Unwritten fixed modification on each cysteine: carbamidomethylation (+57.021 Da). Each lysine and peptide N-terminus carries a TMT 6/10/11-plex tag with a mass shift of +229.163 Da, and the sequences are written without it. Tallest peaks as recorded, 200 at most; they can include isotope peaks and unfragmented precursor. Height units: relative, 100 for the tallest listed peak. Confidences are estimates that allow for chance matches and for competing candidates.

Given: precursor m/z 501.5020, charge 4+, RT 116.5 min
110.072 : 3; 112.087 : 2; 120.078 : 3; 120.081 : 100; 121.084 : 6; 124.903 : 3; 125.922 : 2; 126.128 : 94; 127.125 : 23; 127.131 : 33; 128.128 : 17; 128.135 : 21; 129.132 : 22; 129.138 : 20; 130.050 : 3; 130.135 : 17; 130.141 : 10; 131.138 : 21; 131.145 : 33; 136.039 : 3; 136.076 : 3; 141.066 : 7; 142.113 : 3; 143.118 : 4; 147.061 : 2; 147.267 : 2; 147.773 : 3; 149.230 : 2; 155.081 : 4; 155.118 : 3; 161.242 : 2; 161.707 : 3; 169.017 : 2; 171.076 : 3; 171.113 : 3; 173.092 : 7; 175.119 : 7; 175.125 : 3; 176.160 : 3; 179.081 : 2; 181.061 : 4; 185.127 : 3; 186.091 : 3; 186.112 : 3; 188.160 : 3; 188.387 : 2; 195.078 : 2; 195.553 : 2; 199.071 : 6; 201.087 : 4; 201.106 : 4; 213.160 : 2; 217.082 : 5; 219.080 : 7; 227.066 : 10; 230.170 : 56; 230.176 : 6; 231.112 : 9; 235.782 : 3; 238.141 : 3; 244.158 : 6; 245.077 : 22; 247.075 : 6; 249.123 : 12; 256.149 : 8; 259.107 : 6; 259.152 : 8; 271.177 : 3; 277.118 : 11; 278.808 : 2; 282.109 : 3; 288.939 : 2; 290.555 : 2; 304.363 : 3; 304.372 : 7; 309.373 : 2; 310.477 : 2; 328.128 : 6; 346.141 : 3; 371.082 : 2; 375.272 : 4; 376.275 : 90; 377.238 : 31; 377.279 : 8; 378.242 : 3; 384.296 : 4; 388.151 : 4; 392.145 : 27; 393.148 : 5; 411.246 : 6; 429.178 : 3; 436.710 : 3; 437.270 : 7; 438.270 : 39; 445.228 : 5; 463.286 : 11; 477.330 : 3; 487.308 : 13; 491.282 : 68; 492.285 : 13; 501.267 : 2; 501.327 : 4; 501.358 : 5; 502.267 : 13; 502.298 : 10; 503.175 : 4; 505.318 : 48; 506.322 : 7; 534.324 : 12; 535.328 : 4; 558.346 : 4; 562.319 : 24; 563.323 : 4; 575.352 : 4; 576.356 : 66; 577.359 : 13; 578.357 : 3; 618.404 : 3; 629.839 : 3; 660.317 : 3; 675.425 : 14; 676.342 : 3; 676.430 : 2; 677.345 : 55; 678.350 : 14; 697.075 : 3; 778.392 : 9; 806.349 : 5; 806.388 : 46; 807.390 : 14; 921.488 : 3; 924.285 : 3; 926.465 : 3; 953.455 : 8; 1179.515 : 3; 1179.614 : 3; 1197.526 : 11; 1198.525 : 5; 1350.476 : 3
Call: FNADEFEDMVAEK
Posterior probability: 0.99
Explained intensity: 79%
Bonds covered: 12 of 12
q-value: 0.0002
Neutral mass: 2001.979 Da
Fragment ions: 376.275 (y1+); 505.318 (y2+); 576.356 (y3+); 675.425 (y4+); 921.488 (y6+); 377.238 (b1+); 491.282 (b2+); 562.319 (b3+); 677.345 (b4+); 806.388 (b5+); 953.455 (b6+); 1197.526 (b8+); 487.308 (y2-H2O+); 244.158 (y2-H2O++); 558.346 (y3-H2O+); 660.317 (b4-NH3+); 1179.515 (b8-H2O+); 463.286 (a2+); 534.324 (a3+); 778.392 (a5+); 143.118 (int VA-CO); 171.113 (int VA); 173.092 (int AE-CO); 201.087 (int AE); 217.082 (int DE-CO); 219.080 (int DM-CO); 227.066 (int DE-H2O); 245.077 (int DE); 247.075 (int DM); 249.123 (int EF-CO); 259.107 (int EF-H2O); 277.118 (int EF); 346.141 (int DMV); 392.145 (int DEF); 120.081 (immonium F); 230.170 (cleaved tag); 126.128 (tag reporter); 127.125 (tag reporter); 127.131 (tag reporter); 128.128 (tag reporter); 128.135 (tag reporter); 129.132 (tag reporter); 129.138 (tag reporter); 130.135 (tag reporter); 130.141 (tag reporter); 131.138 (tag reporter); 131.145 (tag reporter); 121.084 (immonium F M+1); 377.279 (y1+ M+1); 378.242 (b1+ M+1); 393.148 (int DEF M+1); 492.285 (b2+ M+1); 506.322 (y2+ M+1); 535.328 (a3+ M+1); 563.323 (b3+ M+1); 577.359 (y3+ M+1); 578.357 (y3+ M+2); 676.430 (y4+ M+1); 678.350 (b4+ M+1); 807.390 (b5+ M+1); 1198.525 (b8+ M+1)

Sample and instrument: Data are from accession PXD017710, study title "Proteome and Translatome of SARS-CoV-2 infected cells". The sample was sourced from Homo sapiens. Recorded for this sample: run type: fraction series; material: cells; fraction: 3. The proteins underwent trypsin digestion. Setup: Q Exactive HF, HCD.